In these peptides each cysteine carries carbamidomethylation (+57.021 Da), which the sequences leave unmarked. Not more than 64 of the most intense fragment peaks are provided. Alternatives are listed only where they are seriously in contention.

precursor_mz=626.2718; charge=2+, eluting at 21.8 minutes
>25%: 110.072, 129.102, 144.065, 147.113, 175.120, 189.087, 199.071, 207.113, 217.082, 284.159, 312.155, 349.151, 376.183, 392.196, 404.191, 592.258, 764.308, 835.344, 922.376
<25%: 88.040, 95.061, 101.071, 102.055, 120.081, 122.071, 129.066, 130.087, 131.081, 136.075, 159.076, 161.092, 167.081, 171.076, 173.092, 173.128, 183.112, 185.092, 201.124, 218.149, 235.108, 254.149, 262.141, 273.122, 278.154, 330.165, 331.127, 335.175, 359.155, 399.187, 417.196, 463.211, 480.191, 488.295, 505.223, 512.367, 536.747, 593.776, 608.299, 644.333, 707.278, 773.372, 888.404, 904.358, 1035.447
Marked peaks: 88.040 = a1, 101.071 = int(AG-CO), 102.055 = imm. E, 129.066 = int(AG), 129.102 = y1-H2O, 130.087 = y1-NH3, 131.081 = int(SA-CO), 147.113 = y1, 159.076 = int(SA), 173.128 = int(LS-CO), 183.112 = int(LS-H2O), 189.087 = a2, 199.071 = b2-H2O, 201.124 = int(LS), 217.082 = b2, 262.141 = y2, 312.155 = b3-H2O, 330.165 = b3, 331.127 = int(SEN), 359.155 = y3-NH3, 376.183 = y3, 399.187 = b4-H2O, 417.196 = b4, 505.223 = y4, 592.258 = y5, 707.278 = y6, 764.308 = y7, 835.344 = y8, 904.358 = y9-H2O, 922.376 = y9, 1035.447 = y10
Leading candidate: DTLSAGDSENDK
Confidence: 99%
Chemical formula: C48H78N14O25 | Mass error: +2.2 ppm | Bond coverage: 10 of 11 | Protein: fumarate reductase (NADH) (CELE_F48E8.3, Q09567) | Protein's organism: Caenorhabditis elegans | Order not shown by the fragments: D1-T2

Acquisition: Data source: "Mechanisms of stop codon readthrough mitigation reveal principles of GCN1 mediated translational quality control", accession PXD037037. Species listed for the study: Caenorhabditis elegans and Homo sapiens. Digest: trypsin. Spectra from Q Exactive HF, fragmentation method HCD.